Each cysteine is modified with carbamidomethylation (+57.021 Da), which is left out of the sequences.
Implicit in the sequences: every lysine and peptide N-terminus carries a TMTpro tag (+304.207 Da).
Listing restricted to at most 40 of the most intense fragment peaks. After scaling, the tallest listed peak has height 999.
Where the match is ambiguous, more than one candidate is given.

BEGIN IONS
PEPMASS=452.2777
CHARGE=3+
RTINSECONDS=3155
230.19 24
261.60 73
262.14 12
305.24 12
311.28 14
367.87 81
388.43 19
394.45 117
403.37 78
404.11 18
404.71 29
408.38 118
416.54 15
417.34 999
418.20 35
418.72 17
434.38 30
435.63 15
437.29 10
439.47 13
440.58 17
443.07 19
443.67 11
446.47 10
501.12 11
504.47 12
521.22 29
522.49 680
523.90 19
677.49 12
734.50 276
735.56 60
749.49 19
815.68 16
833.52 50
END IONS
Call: ESVNGLK, probability 0.45
Peak identities: 417.34: y5 2+; 521.22: b2; 734.50: b4; 367.87: b4 2+

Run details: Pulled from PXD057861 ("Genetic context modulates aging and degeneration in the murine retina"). The sample was obtained from Mus musculus. Sample conditions: material: retina; mixed conditions: nine mouse strains at 4, 12 and 18 months, both sexes, plus pooled carrier channel. Protein digestion was performed with trypsin. Mass spectrometer: Orbitrap Eclipse. Fragmentation method: CID. Fragment tolerance: 0.5 m/z.